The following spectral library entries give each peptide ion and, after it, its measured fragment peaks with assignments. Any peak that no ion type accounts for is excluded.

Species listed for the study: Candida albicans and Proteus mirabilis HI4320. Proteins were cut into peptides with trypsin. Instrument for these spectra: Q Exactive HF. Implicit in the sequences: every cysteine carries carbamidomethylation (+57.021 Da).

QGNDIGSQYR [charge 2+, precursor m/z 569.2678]
136.076 10 <immonium Y>
158.092 16 <a2>
168.077 18 <b2-H2O>
169.061 13 <b2-NH3>
175.119 37 <y1>
186.088 6 <b2>
230.078 5 <internal-ND>
273.120 5 <internal-GSQ>
282.120 11 <b3-H2O>
283.104 40 <b3-NH3>
321.156 12 <y2-NH3>
338.182 9 <y2>
397.147 22 <b4-H2O>
398.131 34 <b4-NH3>
449.214 4 <y3-NH3>
466.246 5 <y3>
553.274 18 <y4>
560.267 4 <p-H2O^2+>
592.287 6 <y5-H2O>
610.295 100 <y5>
723.379 35 <y6>
838.402 11 <y7>
952.447 9 <y8>
1009.467 8 <y9>
How sure: confident

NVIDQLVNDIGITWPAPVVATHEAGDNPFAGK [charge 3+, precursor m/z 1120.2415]
141.102 16 <internal-PA-CO>
159.092 46 <immonium W>
169.097 23 <internal-PA>
169.134 9 <internal-PV-CO>
186.124 100 <a2>
197.129 15 <internal-PV>
201.124 9 <internal-ID-CO>
204.134 20 <y2>
214.119 87 <b2>
215.140 8 <internal-IT>
229.118 11 <internal-ID>
230.078 10 <internal-ND>
244.093 30 <internal-DQ>
260.139 15 <internal-TW-CO>
268.167 8 <internal-APV>
272.159 15 <internal-GIT>
275.171 21 <y3>
288.133 16 <internal-TW>
296.197 10 <internal-PVV>
327.203 38 <b3>
329.145 11 <internal-VND>
343.161 12 <internal-NDI>
355.175 10 <internal-WPA>
357.177 64 <internal-IDQ>
365.218 11 <internal-PAPV>
367.233 12 <internal-APVV>
400.183 11 <internal-NDIG>
442.225 21 <b4>
456.246 19 <internal-VIDQ>
464.289 8 <internal-PAPVV>
470.261 12 <internal-IDQL>
519.294 29 <y5>
552.282 9 <b5-H2O>
553.254 18 <b5-NH3>
570.285 29 <b5>
633.335 21 <y6>
666.349 17 <b6-NH3>
683.373 28 <b6>
782.428 10 <b7>
805.397 23 <y8>
876.433 14 <y9>
1005.464 15 <y10>
1142.534 14 <y11>
1243.565 16 <y12>
1314.614 18 <y13>
1413.668 8 <y14>
1609.798 26 <y16>
1680.815 8 <y17>
1777.893 39 <y18>
How sure: confident